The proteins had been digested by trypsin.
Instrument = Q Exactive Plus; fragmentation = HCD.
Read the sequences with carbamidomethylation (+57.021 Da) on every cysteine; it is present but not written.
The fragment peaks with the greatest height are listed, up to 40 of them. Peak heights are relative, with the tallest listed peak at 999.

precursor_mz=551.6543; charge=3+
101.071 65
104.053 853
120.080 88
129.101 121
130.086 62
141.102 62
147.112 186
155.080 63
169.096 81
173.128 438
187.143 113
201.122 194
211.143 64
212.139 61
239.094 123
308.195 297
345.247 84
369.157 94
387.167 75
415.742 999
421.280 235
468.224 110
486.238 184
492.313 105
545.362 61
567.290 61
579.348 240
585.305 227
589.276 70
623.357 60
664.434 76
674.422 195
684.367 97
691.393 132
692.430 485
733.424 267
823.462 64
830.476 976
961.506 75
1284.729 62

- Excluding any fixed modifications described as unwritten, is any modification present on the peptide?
  No reportable modification.

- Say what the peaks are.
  {"y1 +K": 147.112, "y3 +VV": 345.247, "y3^2": 173.128, "y5 +TV": 545.362, "y7 +GM": 733.424, "y8 +P": 830.476, "y8^2": 415.742, "y12": 1284.729, "y13^2 +P": 691.393, "b2 +TV": 201.122, "b6": 579.348, "b7 +L": 692.430, "b8 +M": 823.462, "y1-H2O": 129.101, "y1-NH3": 130.086, "b7-H2O": 674.422, "a7": 664.434, "int AP-CO": 141.102, "int PG": 155.080, "int AP": 169.096, "int PL": 211.143, "int PPL": 308.195, "int PGMT": 387.167, "int PPLL": 421.280, "int PGMTV": 486.238, "int PGMTVV": 585.305, "immonium M": 104.053}

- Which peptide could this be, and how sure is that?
  TVAPPLLMPGMTVVVK - secure

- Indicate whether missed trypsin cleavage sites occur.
  No.

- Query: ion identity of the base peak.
  The ion y8^2 gives the peak at m/z 415.742; it corresponds to the last 8 residues (PGMTVVVK), charge 2+.

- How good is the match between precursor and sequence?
  Computed m/z 551.6541, giving +0.3 ppm error.